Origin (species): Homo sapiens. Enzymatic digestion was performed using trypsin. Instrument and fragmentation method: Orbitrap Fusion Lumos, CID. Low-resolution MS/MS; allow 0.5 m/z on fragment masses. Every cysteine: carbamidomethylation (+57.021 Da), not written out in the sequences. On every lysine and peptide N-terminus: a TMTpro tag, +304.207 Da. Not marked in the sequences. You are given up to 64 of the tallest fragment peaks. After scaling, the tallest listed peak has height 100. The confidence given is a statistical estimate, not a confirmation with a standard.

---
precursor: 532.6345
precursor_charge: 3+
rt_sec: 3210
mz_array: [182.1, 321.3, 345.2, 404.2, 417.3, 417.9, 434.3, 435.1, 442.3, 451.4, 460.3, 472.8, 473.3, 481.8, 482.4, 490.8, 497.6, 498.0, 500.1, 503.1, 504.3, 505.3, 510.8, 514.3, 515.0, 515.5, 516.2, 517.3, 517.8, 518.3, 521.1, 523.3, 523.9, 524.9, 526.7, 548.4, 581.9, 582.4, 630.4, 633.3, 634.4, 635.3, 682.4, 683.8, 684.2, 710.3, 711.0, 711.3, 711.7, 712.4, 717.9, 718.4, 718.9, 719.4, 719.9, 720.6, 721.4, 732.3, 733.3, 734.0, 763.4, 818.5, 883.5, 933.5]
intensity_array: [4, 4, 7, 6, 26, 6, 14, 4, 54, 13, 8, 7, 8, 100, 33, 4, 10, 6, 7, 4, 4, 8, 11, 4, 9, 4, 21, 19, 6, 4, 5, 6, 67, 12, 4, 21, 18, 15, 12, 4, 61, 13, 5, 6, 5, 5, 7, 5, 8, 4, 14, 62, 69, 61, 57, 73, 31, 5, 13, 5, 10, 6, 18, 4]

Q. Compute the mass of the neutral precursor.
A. With 1.00728 as the proton mass, (m/z − 1.00728) × 3 = 1594.882 Da.

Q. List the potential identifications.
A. EAEEREPK (99%)

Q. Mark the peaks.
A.
- y5++, 481.8
- b3+, 634.4
- y4++, 417.3
- b6-NH3++ or b6-H2O++, 516.2
- y2+, 548.4
- y7++, 581.9
- b1+, 434.3
- y1+, 451.4
- b3+ isotope, 635.3
- b4+, 763.4
- b5++, 460.3
- b2+, 505.3
- b1+ isotope, 435.1

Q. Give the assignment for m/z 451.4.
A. m/z 451.4 is due to y1+, that is, the last residue (K), charge 1+.

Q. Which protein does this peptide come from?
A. Golgi apparatus protein 1 (GLG1, Q92896), residues 277 to 284.